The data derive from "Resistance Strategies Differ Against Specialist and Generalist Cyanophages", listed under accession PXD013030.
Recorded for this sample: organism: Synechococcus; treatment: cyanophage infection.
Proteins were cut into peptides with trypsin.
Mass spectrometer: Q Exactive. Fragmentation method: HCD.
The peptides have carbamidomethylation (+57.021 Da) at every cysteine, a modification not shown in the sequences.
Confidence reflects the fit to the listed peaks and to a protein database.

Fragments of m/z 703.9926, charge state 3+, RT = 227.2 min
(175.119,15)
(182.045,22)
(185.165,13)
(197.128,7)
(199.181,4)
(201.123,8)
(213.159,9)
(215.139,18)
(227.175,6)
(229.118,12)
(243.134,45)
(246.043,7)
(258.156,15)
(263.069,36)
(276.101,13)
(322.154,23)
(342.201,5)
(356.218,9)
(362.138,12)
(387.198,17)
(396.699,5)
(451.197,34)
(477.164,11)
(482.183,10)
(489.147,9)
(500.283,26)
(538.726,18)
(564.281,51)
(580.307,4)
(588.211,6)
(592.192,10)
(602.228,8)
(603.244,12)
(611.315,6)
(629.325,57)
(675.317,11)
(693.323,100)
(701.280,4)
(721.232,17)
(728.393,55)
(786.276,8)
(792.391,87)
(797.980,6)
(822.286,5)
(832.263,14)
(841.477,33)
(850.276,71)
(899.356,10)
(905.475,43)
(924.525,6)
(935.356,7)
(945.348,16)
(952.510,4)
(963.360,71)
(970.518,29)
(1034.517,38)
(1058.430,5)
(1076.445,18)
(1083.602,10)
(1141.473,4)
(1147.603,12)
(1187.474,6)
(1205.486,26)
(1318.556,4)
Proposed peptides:
* DM[+15.9949]VDDEEILELVELEM[+15.9949]R	0.99
Mods: oxidation on M2 and oxidation on M16 | Formula: C87H144N20O36S2 | Theoretical neutral mass: 2108.9494 Da | Intensity explained: 88% | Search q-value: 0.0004 | Stretches of unproven order: D1-M2
Fragment matches:
  693.32 y5
  792.39 y6
  963.36 b8
  850.28 b7
  629.33 y5-CH4SO
  728.39 y6-CH4SO
  564.28 y4
  243.13 internal EI
  905.48 y7
  1034.52 y8
  263.07 b2
  451.20 y3
  841.48 y7-CH4SO
  970.52 y8-CH4SO
  500.28 y4-CH4SO
  1205.49 b10
  322.15 y2
  215.14 internal EI-CO
  1076.45 b9
  387.20 y3-CH4SO
  721.23 b6
  945.35 b8-H2O
  175.12 y1
  258.16 y2-CH4SO
  832.26 b7-H2O
  185.17 internal LV-CO
  1147.60 y9
  362.14 b3
  229.12 internal VE
  477.16 b4
  675.32 y5-H2O
  899.36 b8-CH4SO
  592.19 b5
  1083.60 y9-CH4SO
  356.22 internal EIL
  489.15 internal DDEE
  213.16 internal LV
  201.12 internal VE-CO
  786.28 b7-CH4SO
  1187.47 b10-H2O
  227.18 internal IL
  342.20 internal ELV
  822.29 a7
  1058.43 b9-H2O
  396.70 y6++
  199.18 internal IL-CO